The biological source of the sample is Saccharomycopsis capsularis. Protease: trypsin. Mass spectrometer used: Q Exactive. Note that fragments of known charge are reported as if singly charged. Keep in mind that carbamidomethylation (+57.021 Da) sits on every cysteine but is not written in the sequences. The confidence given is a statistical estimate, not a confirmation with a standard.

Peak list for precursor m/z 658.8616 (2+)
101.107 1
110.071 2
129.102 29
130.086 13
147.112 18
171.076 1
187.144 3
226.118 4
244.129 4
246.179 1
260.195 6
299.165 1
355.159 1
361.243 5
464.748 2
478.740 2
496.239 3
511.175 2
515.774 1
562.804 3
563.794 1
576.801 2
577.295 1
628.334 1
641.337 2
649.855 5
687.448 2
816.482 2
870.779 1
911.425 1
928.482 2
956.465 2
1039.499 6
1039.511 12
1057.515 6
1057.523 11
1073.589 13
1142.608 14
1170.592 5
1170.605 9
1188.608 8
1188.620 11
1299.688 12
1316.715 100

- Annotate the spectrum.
  147.112  y1 +K
260.195  y2 +I
361.243  y3 +T
687.448  y6 +RGI
816.482  y7 +E
1073.589  y9 +EQ
1188.620  y10 +D
244.129  b2 +KD
956.465  b8
478.740  b8^2
1057.523  b9 +T
1170.605  b10 +I
129.102  y1-H2O
130.086  y1-NH3
226.118  b2-H2O
355.159  b3-H2O
1039.511  b9-H2O
576.801  b10-H2O^2
577.295  b10-NH3^2
101.107  a1
928.482  a8
1142.608  a10
649.855  parent-H2O^2
1316.715  parent

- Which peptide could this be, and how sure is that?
  KDEQERGITIK, almost certain